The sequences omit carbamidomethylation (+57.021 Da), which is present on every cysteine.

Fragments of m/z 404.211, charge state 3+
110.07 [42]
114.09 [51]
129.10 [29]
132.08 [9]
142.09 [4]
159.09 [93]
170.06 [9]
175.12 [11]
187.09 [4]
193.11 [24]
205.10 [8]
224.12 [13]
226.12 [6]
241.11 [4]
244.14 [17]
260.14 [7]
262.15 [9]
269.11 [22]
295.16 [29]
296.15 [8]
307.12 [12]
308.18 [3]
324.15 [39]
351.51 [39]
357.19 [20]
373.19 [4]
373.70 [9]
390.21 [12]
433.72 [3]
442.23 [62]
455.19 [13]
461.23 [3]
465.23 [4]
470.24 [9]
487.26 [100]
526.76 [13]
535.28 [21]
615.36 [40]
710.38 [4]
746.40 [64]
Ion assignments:
- 175.12: y1
- 262.15: y2
- 390.21: y3
- 487.26: y4
- 244.14: y4²⁺
- 615.36: y5
- 308.18: y5²⁺
- 746.40: y6
- 373.70: y6²⁺
- 442.23: y7²⁺
- 295.16: y7³⁺
- 535.28: y8²⁺
- 357.19: y8³⁺
- 142.09: b1
- 465.23: b3
- 373.19: y3-NH3
- 470.24: y4-NH3
- 433.72: y7-NH3²⁺
- 526.76: y8-NH3²⁺
- 114.09: a1
- 226.12: PQ internal
- 241.11: HM-CO internal
- 260.14: MK internal
- 269.11: HM internal
- 296.15: WH-CO internal
- 324.15: WH internal
- 455.19: WHM internal
- 110.07: H immonium
- 159.09: W immonium
Candidate sequences: {"[Acetyl]-VWHMKPQSR": "99%"}
PTMs: acetylation on the N-terminus
Intensity explained: 83%
Bonds covered: 8 of 8
Source protein: POC1 centriolar protein homolog A (POC1A, Q8NBT0)
Location: 45-53
Stretches of unproven order: none

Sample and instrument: In terms of species, the sample is from Homo sapiens. Precursors were fragmented using HCD.